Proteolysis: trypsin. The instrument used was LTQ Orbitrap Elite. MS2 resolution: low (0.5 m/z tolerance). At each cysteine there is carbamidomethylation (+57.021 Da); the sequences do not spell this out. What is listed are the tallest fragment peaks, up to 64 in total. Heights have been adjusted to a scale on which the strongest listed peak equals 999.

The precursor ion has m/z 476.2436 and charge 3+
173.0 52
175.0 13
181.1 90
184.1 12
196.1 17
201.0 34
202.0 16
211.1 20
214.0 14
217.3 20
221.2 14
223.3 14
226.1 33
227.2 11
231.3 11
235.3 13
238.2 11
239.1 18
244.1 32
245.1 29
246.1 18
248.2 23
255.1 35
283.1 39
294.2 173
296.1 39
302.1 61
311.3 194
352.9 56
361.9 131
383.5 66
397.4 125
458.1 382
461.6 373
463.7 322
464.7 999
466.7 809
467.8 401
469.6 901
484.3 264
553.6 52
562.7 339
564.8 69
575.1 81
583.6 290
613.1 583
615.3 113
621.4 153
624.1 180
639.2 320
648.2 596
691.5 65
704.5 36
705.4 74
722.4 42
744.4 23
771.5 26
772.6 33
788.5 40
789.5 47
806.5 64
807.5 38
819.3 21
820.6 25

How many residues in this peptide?
12 residues.

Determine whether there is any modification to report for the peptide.
Yes. On the peptide: a SILAC label on K1 and a heavy SILAC label on R12.

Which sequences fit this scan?
K[Label:2H(4)]ENESLTHSTDR[Label:13C(6)] [0.99]

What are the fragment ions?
{"y1+": 181.1, "y5++": 311.3, "y6++": 361.9, "y3+": 397.4, "y8++": 461.6, "y4+": 484.3, "y10++": 583.6, "y5+": 621.4, "b11++": 624.1, "y11++": 648.2, "b6+": 705.4, "y6+": 722.4, "b7-H2O+": 788.5, "b7+": 806.5, "b7+ iso1": 807.5}

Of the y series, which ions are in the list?
y1, y3, y4, y5, y6, y8, y10 and y11.